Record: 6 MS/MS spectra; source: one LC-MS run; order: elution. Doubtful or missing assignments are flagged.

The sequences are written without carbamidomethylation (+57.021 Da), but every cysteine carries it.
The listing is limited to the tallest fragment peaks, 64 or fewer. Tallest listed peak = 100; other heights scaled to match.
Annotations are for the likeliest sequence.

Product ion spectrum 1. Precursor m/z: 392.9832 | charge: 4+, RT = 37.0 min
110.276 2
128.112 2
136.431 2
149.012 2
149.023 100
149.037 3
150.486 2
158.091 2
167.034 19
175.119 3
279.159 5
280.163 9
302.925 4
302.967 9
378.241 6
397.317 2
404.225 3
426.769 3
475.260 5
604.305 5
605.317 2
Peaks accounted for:
- y1, 175.119
- y3, 404.225
- y4, 475.260
- y5, 604.305
- b7++, 378.241
- b8++, 426.769
- y1-NH3, 158.091
First choice: KKQGIVTPIEAQTR
Reliability: 90%
Close rivals: n/a
Observed mass: 1567.904 Da

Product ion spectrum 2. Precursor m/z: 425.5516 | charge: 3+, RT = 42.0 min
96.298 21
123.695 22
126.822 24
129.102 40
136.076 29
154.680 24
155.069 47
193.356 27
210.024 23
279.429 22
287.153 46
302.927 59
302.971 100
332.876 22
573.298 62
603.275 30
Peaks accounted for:
- y5, 573.298
- y5++, 287.153
- b5, 603.275
First choice: MKDDLVPETAR
Reliability: 60%
Close rivals: none of these, probability 40%
Observed mass: 1273.633 Da

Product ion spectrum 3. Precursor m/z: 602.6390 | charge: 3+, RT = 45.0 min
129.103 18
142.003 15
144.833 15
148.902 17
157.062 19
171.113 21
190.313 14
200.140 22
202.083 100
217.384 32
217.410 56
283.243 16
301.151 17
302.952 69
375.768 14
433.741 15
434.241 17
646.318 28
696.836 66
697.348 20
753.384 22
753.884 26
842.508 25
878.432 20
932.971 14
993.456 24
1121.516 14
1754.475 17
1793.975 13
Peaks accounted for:
- y8, 878.432
- y9, 993.456
- y10, 1121.516
- y12++, 646.318
- y13++, 696.836
- y14++, 753.384
- b2, 202.083
- b3, 301.151
- y1-H2O, 129.103
- y2-H2O, 200.140
- y14++ 13C, 753.884
First choice: SNVLTGLQDSSTDNRAK
Reliability: 90%
Close rivals: n/a
Observed mass: 1804.895 Da

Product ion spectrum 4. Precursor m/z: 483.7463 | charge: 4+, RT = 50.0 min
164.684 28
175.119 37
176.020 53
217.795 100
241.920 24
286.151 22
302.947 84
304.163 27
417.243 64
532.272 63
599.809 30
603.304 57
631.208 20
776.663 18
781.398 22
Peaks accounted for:
- y1, 175.119
- y2, 304.163
- y3, 417.243
- y4, 532.272
- y5, 603.304
- b10++, 599.809
- y2-H2O, 286.151
First choice: SDIKLFKHNDMADLER
Reliability: 90%
Close rivals: n/a
Observed mass: 1930.956 Da

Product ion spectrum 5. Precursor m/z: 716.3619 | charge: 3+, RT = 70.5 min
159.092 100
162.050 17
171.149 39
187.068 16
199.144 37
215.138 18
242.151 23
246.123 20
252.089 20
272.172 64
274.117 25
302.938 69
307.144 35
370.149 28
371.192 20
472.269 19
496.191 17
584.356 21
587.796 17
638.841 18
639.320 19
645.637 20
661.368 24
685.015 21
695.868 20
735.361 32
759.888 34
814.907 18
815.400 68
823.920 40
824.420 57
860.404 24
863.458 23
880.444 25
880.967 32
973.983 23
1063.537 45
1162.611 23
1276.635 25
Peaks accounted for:
- y2, 272.172
- y5, 735.361
- y6, 863.458
- y8, 1063.537
- y9, 1162.611
- y10, 1276.635
- y12++, 759.888
- y13++, 823.920
- y14++, 880.444
- y13-H2O++, 814.907
- y13-NH3++, 815.400
- b4-H2O, 370.149
- int IQ, 242.151
- int SW-CO, 246.123
- int SW, 274.117
- int IQE, 371.192
- immonium W, 159.092
- y13++ 13C, 824.420
First choice: GGSWIQEINVAEKNWYPR
Reliability: 99%
Close rivals: n/a
Observed mass: 2146.064 Da

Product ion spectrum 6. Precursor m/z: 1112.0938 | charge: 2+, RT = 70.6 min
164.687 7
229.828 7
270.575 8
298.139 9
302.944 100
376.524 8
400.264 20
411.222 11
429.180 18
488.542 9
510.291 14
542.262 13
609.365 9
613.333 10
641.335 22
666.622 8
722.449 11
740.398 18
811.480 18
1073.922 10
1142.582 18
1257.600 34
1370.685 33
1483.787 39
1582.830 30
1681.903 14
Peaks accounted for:
- y3, 400.264
- y7, 811.480
- y10, 1142.582
- y11, 1257.600
- y12, 1370.685
- y13, 1483.787
- y14, 1582.830
- y15, 1681.903
- b4, 429.180
- b5, 542.262
- b6, 641.335
- b7, 740.398
- a6, 613.333
- int PAE, 298.139
- int PAEI, 411.222
- int PAEIV, 510.291
First choice: MPAEIVVLLDSEDNPSLPKR
Reliability: 90%
Close rivals: n/a
Observed mass: 2222.173 Da

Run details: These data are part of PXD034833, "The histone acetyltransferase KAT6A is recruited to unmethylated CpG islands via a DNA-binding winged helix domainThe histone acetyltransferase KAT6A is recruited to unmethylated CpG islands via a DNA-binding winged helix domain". The analysed material came from Homo sapiens. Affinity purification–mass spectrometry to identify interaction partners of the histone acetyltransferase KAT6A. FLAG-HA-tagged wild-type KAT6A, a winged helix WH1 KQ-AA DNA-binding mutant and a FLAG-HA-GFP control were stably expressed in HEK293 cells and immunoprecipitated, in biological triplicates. Conditions of this sample: strain: HEK293; material: cells; extract: FLAG immunoprecipitation. Proteins were digested with trypsin. MS/MS on Q Exactive HF, fragmentation by HCD.